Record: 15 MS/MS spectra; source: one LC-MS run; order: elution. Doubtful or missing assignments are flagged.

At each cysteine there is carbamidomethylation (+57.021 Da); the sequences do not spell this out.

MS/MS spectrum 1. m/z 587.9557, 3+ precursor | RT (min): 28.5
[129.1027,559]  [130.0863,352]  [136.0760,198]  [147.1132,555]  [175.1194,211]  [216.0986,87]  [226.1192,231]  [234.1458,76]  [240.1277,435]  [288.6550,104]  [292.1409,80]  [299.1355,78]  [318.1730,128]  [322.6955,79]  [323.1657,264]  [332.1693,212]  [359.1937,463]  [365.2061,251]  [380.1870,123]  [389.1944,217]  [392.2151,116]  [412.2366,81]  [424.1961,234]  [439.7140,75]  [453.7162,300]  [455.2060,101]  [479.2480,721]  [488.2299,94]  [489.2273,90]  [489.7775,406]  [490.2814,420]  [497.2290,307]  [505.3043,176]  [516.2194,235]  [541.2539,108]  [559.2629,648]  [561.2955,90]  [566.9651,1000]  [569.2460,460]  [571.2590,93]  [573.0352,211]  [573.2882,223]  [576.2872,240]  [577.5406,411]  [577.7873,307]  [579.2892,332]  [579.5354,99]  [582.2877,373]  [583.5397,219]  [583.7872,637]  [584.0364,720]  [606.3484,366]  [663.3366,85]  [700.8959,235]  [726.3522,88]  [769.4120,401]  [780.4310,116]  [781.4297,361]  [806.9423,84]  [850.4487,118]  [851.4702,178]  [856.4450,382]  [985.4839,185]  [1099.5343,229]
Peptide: ARHNPSNQ(+0.98)SYTLSGTK 95%
Modified residues: deamidation on Q8; Chemical formula: C73H116N24O27; Theoretical neutral mass: 1760.8442 Da
Peak identities: {"147.11": "y1", "392.22": "y4", "505.30": "y5", "606.35": "y6", "769.41": "y7", "856.45": "y8", "985.48": "y9", "1099.53": "y10", "365.21": "b3", "479.25": "b4", "240.13": "b4++", "288.66": "b5++", "663.34": "b6", "332.17": "b6++", "389.19": "b7++", "453.72": "b8++", "497.23": "b9++", "129.10": "y1-H2O", "130.09": "y1-NH3", "323.17": "b6-H2O++", "380.19": "b7-H2O++", "488.23": "b9-H2O++", "582.29": "precursor-NH3+++", "299.14": "NPS internal", "359.19": "TLSG internal", "136.08": "imm. Y"}

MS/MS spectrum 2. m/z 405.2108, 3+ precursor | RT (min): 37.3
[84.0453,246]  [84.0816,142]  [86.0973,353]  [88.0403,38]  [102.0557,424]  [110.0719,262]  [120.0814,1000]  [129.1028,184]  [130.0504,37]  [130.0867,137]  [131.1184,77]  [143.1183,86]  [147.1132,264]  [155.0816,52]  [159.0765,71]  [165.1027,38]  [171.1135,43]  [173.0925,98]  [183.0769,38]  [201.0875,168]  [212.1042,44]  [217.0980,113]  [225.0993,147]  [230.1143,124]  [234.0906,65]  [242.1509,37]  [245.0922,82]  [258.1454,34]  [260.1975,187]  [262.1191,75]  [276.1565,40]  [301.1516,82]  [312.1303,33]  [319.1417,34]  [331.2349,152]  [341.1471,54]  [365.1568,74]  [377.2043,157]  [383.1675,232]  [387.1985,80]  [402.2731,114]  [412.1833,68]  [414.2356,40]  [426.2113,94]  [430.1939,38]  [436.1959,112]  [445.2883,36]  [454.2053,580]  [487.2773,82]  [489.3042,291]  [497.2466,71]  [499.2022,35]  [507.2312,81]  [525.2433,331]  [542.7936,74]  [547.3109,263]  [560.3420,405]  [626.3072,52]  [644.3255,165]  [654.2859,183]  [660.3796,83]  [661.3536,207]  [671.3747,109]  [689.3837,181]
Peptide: HSSAAAEASAALK 99%
Modified residues: none; Chemical formula: C50H84N16O19; Theoretical neutral mass: 1212.6099 Da
Peak identities: {"147.11": "y1", "260.20": "y2", "331.23": "y3", "402.27": "y4", "489.30": "y5", "560.34": "y6", "689.38": "y7", "225.10": "b2", "312.13": "b3", "383.17": "b4", "454.21": "b5", "525.24": "b6", "654.29": "b7", "129.10": "y1-H2O", "130.09": "y1-NH3", "671.37": "y7-H2O", "365.16": "b4-H2O", "436.20": "b5-H2O", "507.23": "b6-H2O", "426.21": "a5", "497.25": "a6", "159.08": "SA internal", "173.09": "AE-CO internal", "183.08": "AE-H2O internal", "201.09": "AE internal", "212.10": "SAA-H2O internal", "230.11": "SAA internal", "301.15": "SAAA internal", "84.05": "imm. E-H2O", "84.08": "imm. K-NH3", "86.10": "imm. L/I", "102.06": "imm. E", "110.07": "imm. H"}

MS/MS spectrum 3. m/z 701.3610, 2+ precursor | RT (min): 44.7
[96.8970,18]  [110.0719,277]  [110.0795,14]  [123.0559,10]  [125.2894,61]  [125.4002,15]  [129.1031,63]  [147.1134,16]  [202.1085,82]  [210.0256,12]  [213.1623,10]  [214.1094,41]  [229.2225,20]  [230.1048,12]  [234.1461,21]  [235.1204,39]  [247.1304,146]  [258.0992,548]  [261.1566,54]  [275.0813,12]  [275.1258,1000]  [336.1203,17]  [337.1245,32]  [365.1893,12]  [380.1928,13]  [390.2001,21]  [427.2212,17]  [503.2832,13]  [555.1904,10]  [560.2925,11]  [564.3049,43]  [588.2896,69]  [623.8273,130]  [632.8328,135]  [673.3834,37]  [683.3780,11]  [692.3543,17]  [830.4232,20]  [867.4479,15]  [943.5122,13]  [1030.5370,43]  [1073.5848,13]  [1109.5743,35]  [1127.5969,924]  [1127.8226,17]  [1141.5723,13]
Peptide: HHPSIQ(+0.98)PTLEGGK 99%
Modified residues: deamidation on Q6; Chemical formula: C61H96N18O20; Theoretical neutral mass: 1400.7048 Da
Peak identities: {"147.11": "y1", "261.16": "y3", "390.20": "y4", "503.28": "y5", "830.42": "y8", "943.51": "y9", "1030.54": "y10", "1127.60": "y11", "564.30": "y11++", "632.83": "y12++", "275.13": "b2", "1141.57": "b10", "129.10": "y1-H2O", "683.38": "y7-H2O", "623.83": "y12-H2O++", "247.13": "a2", "692.35": "precursor-H2O++", "235.12": "HP internal", "427.22": "PSIQ(+0.98) internal", "110.07": "imm. H"}

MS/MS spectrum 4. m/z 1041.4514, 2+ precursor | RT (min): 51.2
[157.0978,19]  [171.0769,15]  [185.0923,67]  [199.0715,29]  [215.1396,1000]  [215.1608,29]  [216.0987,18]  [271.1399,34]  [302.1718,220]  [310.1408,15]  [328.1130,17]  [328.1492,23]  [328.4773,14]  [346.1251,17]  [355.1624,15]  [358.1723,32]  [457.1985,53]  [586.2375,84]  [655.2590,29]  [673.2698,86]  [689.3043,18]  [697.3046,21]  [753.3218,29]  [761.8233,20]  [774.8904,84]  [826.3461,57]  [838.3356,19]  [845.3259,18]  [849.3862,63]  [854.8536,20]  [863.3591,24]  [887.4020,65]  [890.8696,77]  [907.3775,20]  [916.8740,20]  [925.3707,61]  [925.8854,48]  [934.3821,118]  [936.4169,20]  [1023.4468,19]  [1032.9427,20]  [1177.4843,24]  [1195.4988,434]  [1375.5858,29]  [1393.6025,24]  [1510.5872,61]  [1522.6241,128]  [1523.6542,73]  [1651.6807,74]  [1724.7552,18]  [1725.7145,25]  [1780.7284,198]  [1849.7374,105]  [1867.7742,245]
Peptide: AAQSPQQ(+0.98)HSSGDPTEEESPV 50%; AAQSPQ(+0.98)QHSSGDPTEEESPV 50%
Peak identities under the best match: {"215.14": "y2", "302.17": "y3", "689.30": "y6", "887.40": "y8", "271.14": "b3", "358.17": "b4", "849.39": "b8", "936.42": "b9", "1023.45": "b10", "1195.50": "b12", "1393.60": "b14", "697.30": "b14++", "761.82": "b15++", "1651.68": "b16", "826.35": "b16++", "1780.73": "b17", "890.87": "b17++", "1867.77": "b18", "934.38": "b18++", "1177.48": "b12-H2O", "1375.59": "b14-H2O", "1849.74": "b18-H2O", "925.37": "b18-H2O++", "1032.94": "precursor-NH3++", "157.10": "SP-CO internal", "185.09": "SP internal", "216.10": "QS internal", "310.14": "PTE-H2O internal", "328.11": "EES-H2O internal", "328.15": "PTE internal", "346.13": "EES internal", "355.16": "PQQ(+0.98) internal", "586.24": "PTEEE internal", "673.27": "PTEEES internal"}

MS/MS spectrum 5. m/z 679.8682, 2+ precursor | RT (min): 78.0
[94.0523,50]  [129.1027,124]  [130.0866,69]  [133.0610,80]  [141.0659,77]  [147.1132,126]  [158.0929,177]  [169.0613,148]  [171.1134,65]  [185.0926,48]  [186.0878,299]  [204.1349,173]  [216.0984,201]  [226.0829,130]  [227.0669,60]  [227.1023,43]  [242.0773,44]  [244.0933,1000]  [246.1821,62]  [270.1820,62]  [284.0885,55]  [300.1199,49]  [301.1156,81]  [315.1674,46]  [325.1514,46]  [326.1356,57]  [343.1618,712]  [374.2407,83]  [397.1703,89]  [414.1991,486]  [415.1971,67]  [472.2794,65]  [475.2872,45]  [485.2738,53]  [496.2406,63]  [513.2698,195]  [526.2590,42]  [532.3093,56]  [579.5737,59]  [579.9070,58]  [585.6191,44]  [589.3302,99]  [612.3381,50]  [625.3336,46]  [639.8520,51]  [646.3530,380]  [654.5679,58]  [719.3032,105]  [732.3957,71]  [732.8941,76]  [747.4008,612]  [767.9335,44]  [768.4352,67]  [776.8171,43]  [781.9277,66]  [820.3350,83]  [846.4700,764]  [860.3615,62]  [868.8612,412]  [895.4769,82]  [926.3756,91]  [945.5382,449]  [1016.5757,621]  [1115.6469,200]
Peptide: NQ(+0.98)VAVVTGGGTGIGK 80%; N(+0.98)QVAVVTGGGTGIGK 15%
Peak identities under the best match: {"147.11": "y1", "204.13": "y2", "374.24": "y4", "475.29": "y5", "532.31": "y6", "589.33": "y7", "646.35": "y8", "747.40": "y9", "846.47": "y10", "945.54": "y11", "1016.58": "y12", "1115.65": "y13", "244.09": "b2", "343.16": "b3", "414.20": "b4", "513.27": "b5", "612.34": "b6", "129.10": "y1-H2O", "130.09": "y1-NH3", "226.08": "b2-H2O", "227.07": "b2-NH3", "325.15": "b3-H2O", "326.14": "b3-NH3", "397.17": "b4-NH3", "496.24": "b5-NH3", "216.10": "a2", "315.17": "a3", "485.27": "a5", "171.11": "VA internal", "270.18": "VAV internal"}

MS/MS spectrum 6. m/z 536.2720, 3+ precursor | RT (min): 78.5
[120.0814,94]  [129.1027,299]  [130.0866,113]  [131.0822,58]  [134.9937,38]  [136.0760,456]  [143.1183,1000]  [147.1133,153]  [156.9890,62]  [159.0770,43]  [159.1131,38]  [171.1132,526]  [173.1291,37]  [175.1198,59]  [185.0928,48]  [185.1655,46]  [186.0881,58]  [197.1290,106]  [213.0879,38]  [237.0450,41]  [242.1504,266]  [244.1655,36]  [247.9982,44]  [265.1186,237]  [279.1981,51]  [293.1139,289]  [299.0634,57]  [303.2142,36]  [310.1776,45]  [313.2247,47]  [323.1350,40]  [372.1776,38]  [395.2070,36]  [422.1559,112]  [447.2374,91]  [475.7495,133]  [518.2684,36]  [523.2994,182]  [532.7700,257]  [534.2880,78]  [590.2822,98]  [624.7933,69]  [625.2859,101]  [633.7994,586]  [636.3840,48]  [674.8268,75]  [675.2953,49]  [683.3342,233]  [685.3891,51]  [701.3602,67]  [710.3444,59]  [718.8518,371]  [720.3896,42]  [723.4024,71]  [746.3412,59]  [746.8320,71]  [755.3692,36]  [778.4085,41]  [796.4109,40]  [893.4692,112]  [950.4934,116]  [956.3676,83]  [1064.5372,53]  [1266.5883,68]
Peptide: GLAVSDNGPCLGYRK 99%
Modified residues: only the fixed ones; Chemical formula: C68H111N21O22S; Theoretical neutral mass: 1605.7933 Da
Peak identities: {"147.11": "y1", "303.21": "y2", "523.30": "y4", "636.38": "y5", "796.41": "y6", "893.47": "y7", "447.24": "y7++", "950.49": "y8", "475.75": "y8++", "1064.54": "y9", "532.77": "y9++", "590.28": "y10++", "1266.59": "y11", "633.80": "y11++", "683.33": "y12++", "718.85": "y13++", "171.11": "b2", "242.15": "b3", "129.10": "y1-H2O", "130.09": "y1-NH3", "624.79": "y11-H2O++", "625.29": "y11-NH3++", "674.83": "y12-NH3++", "710.34": "y13-NH3++", "143.12": "a2", "136.08": "imm. Y"}

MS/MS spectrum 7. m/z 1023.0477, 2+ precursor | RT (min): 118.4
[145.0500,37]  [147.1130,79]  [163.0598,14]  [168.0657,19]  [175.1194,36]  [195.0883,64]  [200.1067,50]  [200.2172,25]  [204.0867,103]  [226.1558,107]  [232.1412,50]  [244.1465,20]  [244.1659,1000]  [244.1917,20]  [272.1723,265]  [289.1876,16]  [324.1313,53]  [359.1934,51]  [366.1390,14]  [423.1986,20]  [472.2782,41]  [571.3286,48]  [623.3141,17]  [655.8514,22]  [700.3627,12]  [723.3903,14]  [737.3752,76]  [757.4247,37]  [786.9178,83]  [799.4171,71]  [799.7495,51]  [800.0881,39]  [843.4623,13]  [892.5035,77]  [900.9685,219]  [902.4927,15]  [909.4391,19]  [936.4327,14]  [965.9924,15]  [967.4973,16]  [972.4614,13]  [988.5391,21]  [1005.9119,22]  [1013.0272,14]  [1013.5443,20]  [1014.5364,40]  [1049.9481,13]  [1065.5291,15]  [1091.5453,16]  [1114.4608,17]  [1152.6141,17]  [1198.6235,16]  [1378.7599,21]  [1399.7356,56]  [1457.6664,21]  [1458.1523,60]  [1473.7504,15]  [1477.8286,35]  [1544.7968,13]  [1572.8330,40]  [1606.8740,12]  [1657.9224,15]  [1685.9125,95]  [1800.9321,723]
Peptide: GHEVTVLRPSAYYVLDPK with an M+1 precursor 99%
Modified residues: none; Chemical formula: C94H146N24O27; Theoretical neutral mass: 2043.0789 Da
Peak identities: {"147.11": "y1", "244.17": "y2", "359.19": "y3", "472.28": "y4", "195.09": "b2", "324.13": "b3", "423.20": "b4", "623.31": "b6", "892.50": "b8", "655.85": "b12++", "1473.75": "b13", "737.38": "b13++", "1572.83": "b14", "786.92": "b14++", "1685.91": "b15", "843.46": "b15++", "1800.93": "b16", "900.97": "b16++", "226.16": "y2-H2O", "1013.54": "precursor-H2O++"}

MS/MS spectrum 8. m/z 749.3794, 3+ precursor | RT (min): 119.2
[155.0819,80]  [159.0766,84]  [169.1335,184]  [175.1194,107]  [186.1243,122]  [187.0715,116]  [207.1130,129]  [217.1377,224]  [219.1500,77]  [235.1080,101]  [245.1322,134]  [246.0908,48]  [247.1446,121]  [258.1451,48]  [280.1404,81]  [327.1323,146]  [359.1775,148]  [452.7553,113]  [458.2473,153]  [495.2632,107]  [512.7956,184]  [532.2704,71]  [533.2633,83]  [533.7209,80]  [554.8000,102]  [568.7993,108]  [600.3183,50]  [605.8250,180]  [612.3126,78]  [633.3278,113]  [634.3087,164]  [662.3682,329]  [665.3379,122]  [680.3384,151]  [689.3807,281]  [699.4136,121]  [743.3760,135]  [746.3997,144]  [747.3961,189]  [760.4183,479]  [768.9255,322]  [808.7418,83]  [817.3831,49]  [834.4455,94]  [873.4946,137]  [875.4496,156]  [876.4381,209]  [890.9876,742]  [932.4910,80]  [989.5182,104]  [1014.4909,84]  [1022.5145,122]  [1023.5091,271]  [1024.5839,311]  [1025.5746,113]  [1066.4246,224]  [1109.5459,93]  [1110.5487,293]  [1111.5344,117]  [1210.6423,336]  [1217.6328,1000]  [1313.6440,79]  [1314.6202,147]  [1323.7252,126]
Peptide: AAHKQEPGLGFSFELTEQQK with an M+1 precursor 85%; something else 15%
Modified residues: none; Chemical formula: C100H153N27O32; Theoretical neutral mass: 2244.1175 Da
Peak identities: {"532.27": "y4", "633.33": "y5", "746.40": "y6", "875.45": "y7", "1022.51": "y8", "1109.55": "y9", "1313.64": "y11", "280.14": "b3", "665.34": "b6", "932.49": "b9", "989.52": "b10", "495.26": "b10++", "568.80": "b11++", "612.31": "b12++", "258.15": "y2-NH3", "743.38": "precursor-NH3+++", "1023.51": "y8 isotope", "1110.55": "y9 isotope"}

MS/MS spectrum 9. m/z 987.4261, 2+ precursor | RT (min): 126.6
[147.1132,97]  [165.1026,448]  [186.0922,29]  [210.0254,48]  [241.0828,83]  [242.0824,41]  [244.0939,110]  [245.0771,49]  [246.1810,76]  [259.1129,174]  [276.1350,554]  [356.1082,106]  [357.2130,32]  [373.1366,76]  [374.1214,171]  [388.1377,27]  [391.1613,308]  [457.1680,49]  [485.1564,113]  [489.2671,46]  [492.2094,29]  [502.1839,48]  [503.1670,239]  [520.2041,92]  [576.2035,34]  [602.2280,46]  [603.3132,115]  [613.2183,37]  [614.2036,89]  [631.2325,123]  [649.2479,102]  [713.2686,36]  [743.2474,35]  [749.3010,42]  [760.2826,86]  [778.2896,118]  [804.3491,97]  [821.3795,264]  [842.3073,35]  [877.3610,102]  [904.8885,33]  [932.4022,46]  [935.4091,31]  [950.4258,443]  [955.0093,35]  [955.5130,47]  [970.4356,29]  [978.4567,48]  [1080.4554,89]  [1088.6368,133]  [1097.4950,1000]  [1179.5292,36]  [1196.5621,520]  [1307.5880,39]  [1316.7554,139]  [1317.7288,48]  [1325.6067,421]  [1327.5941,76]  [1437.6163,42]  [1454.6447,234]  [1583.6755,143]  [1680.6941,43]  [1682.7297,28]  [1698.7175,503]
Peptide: FQDEEEVFEW(+31.99)NNEVK 90%
Modified residues: dioxidation on W10; Chemical formula: C87H120N20O33; Theoretical neutral mass: 1972.8327 Da
Peak identities: {"147.11": "y1", "246.18": "y2", "489.27": "y4", "603.31": "y5", "821.38": "y6", "950.43": "y7", "1097.50": "y8", "1196.56": "y9", "1325.61": "y10", "1454.64": "y11", "1583.68": "y12", "1698.72": "y13", "276.14": "b2", "391.16": "b3", "520.20": "b4", "649.25": "b5", "778.29": "b6", "877.36": "b7", "357.21": "y3-H2O", "804.35": "y6-NH3", "932.40": "y7-H2O", "1080.46": "y8-NH3", "1179.53": "y9-NH3", "1307.59": "y10-H2O", "1437.62": "y11-NH3", "1680.69": "y13-H2O", "904.89": "y14-H2O++", "631.23": "b5-H2O", "760.28": "b6-H2O", "492.21": "a4", "244.09": "QD internal", "245.08": "DE internal", "356.11": "DEE-H2O internal", "373.14": "QDE internal", "374.12": "DEE internal", "388.14": "EEE internal", "503.17": "DEEE internal", "576.20": "EW(+31.99)NN internal"}

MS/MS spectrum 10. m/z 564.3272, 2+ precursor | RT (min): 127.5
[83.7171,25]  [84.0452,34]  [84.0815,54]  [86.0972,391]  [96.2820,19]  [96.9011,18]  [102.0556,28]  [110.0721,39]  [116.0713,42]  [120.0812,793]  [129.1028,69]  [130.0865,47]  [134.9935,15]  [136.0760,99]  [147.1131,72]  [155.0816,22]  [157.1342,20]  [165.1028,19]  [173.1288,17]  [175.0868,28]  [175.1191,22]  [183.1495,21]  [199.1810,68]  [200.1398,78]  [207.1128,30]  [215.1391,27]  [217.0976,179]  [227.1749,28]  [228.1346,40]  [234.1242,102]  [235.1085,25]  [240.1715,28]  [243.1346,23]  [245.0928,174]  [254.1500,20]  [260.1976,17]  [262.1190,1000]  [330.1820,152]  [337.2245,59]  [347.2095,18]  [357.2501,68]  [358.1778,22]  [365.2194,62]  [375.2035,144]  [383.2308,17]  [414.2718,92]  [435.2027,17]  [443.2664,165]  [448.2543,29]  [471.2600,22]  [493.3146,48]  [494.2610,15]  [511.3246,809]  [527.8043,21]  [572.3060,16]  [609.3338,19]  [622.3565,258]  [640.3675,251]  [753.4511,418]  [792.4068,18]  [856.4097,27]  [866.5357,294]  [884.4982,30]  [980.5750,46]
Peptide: FNIIQ(+0.98)PGPIK 99%
Modified residues: deamidation on Q5; Chemical formula: C54H86N12O14; Theoretical neutral mass: 1126.6386 Da
Peak identities: {"147.11": "y1", "260.20": "y2", "357.25": "y3", "414.27": "y4", "511.32": "y5", "640.37": "y6", "753.45": "y7", "866.54": "y8", "980.58": "y9", "262.12": "b2", "375.20": "b3", "129.10": "y1-H2O", "130.09": "y1-NH3", "245.09": "b2-NH3", "358.18": "b3-NH3", "471.26": "b4-NH3", "234.12": "a2", "347.21": "a3", "155.08": "PG internal", "199.18": "II-CO internal", "200.14": "NI-CO internal", "215.14": "IQ(+0.98)-CO internal", "227.17": "II internal", "228.13": "NI internal", "243.13": "IQ(+0.98) internal", "365.22": "PGPI internal", "84.08": "imm. K-NH3", "86.10": "imm. L/I", "120.08": "imm. F"}

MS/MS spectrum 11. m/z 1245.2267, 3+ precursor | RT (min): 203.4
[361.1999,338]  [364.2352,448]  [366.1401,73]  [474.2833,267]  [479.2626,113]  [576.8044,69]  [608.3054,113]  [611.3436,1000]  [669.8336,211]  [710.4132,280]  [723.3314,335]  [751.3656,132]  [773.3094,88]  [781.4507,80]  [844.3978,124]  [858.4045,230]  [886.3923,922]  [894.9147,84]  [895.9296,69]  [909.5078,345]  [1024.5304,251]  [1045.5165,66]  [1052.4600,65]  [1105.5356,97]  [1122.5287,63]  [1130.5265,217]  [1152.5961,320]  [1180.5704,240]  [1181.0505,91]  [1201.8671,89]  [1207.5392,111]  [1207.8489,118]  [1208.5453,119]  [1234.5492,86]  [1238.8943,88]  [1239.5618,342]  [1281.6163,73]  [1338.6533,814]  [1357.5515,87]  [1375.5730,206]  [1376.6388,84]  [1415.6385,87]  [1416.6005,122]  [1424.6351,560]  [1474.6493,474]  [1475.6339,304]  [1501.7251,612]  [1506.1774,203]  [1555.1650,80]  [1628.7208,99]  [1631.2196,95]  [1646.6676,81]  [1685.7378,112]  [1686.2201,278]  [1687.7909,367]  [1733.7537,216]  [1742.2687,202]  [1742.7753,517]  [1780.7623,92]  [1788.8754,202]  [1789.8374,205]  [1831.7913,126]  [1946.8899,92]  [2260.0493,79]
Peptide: no confident match

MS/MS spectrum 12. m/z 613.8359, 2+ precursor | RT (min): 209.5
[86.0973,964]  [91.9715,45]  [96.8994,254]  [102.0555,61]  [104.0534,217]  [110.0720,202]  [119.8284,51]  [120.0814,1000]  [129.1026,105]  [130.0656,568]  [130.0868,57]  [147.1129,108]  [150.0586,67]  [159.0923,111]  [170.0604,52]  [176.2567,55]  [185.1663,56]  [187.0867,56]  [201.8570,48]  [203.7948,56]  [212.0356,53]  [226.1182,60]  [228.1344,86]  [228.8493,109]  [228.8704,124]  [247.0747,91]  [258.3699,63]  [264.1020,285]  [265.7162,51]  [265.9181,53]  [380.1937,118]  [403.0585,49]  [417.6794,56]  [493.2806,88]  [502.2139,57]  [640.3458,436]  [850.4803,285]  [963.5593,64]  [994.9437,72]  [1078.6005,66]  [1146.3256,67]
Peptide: IHELFPLLNM 99%
Modified residues: none; Chemical formula: C58H91N13O14S; Theoretical neutral mass: 1225.6529 Da
Peak identities: {"150.06": "y1", "264.10": "y2", "380.19": "b3", "493.28": "b4", "640.35": "b5", "850.48": "b7", "963.56": "b8", "247.07": "y2-NH3", "228.13": "LN internal", "86.10": "imm. L/I", "102.06": "imm. E", "104.05": "imm. M", "110.07": "imm. H", "120.08": "imm. F"}

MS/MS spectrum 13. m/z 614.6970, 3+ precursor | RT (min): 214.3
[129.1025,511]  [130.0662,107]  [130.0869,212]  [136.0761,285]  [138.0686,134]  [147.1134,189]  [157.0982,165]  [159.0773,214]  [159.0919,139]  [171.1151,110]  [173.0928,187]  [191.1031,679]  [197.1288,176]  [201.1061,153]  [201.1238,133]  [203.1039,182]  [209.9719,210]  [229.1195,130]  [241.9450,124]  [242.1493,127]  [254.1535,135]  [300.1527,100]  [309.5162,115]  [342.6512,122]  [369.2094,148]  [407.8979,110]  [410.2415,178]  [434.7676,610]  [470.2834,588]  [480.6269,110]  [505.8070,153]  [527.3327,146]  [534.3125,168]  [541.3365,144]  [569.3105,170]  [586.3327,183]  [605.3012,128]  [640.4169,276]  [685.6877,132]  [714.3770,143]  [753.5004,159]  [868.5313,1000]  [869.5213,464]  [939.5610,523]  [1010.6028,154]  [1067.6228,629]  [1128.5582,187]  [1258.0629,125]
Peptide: VVRTALLDAAGVASLLTTA 90%
Modified residues: none; Chemical formula: C81H144N22O26; Theoretical neutral mass: 1841.0622 Da
Peak identities: {"191.10": "y2", "527.33": "b5", "640.42": "b6", "753.50": "b7", "868.53": "b8", "434.77": "b8++", "939.56": "b9", "470.28": "b9++", "1010.60": "b10", "505.81": "b10++", "1067.62": "b11", "534.31": "b11++", "173.09": "y2-H2O", "129.10": "GV-CO internal", "157.10": "GV internal", "159.08": "AS internal", "171.12": "VA internal", "201.12": "SL internal", "203.10": "TT internal", "229.12": "LD internal"}

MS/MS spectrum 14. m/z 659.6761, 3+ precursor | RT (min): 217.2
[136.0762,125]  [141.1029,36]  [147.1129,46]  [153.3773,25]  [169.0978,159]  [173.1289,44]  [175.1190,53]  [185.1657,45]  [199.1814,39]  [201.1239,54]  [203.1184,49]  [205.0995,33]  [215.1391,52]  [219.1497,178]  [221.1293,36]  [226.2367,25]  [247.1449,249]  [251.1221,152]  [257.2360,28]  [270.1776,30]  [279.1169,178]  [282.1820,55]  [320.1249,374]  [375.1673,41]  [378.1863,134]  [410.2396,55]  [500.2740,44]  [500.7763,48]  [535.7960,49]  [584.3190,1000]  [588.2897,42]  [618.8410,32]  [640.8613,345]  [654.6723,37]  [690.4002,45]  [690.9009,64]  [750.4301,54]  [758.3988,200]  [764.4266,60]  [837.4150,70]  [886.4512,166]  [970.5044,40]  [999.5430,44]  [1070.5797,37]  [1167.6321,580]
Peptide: GDFMFVIPALQVAHFQ(+0.98)R 95%
Modified residues: deamidation on Q16; Chemical formula: C93H137N23O23S; Theoretical neutral mass: 1975.9978 Da
Peak identities: {"175.12": "y1", "588.29": "y4", "758.40": "y6", "886.45": "y7", "999.54": "y8", "500.27": "y8++", "1070.58": "y9", "535.80": "y9++", "1167.63": "y10", "584.32": "y10++", "640.86": "y11++", "690.40": "y12++", "320.12": "b3", "141.10": "PA-CO internal", "169.10": "PA internal", "219.15": "FV-CO internal", "247.14": "FV internal", "251.12": "FM-CO internal", "279.12": "FM internal", "282.18": "IPA internal", "378.19": "MFV internal", "410.24": "PALQ internal", "500.78": "y8++ isotope", "690.90": "y12++ isotope"}

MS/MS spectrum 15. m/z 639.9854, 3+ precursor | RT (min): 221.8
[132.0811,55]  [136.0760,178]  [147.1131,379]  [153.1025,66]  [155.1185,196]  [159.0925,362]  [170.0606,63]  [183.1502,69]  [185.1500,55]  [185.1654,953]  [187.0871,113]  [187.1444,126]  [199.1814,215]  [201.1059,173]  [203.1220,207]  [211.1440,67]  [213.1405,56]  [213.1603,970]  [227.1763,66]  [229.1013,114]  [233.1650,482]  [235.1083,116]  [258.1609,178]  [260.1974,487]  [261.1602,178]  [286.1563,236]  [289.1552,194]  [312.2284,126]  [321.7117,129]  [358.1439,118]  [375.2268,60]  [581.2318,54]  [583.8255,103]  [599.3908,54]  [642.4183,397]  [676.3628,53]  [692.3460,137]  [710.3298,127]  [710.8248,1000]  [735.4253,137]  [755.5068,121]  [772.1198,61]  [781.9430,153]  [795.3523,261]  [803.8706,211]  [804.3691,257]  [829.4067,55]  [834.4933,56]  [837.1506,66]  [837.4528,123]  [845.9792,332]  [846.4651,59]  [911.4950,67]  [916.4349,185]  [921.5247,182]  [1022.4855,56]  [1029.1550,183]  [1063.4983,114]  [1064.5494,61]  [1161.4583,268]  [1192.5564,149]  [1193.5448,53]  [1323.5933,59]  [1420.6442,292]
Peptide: VLVWPMEFSHWMN(+0.98)IK 99%
Modified residues: deamidation on N13; Chemical formula: C92H132N20O21S2; Theoretical neutral mass: 1916.9317 Da
Peak identities: {"147.11": "y1", "260.20": "y2", "375.23": "y3", "692.35": "y5", "829.41": "y6", "916.43": "y7", "1063.50": "y8", "1192.56": "y9", "1323.59": "y10", "1420.64": "y11", "710.82": "y11++", "803.87": "y12++", "213.16": "b2", "312.23": "b3", "795.35": "y12-NH3++", "185.17": "a2", "201.11": "PM-CO internal", "229.10": "PM internal", "235.11": "FS internal", "258.16": "VW-CO internal", "286.16": "VW internal", "358.14": "PME internal", "159.09": "imm. W", "804.37": "y12++ isotope"}

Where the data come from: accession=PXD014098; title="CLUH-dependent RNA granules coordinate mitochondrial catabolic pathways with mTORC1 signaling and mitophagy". Sample origin: Mus musculus. The study asks how the mRNA-binding protein CLUH organises mitochondrial metabolism in liver cells in response to nutrients. Label-free proteomics compared primary hepatocytes from liver-specific Cluh knockout mice and wild-type littermates, under basal glucose-rich medium and after 2 h of HBSS starvation. Recorded for this sample: material: primary hepatocytes; genotype: liver-specific Cluh knockout. Protease: trypsin. Note that the data were acquired on Q Exactive with HCD fragmentation.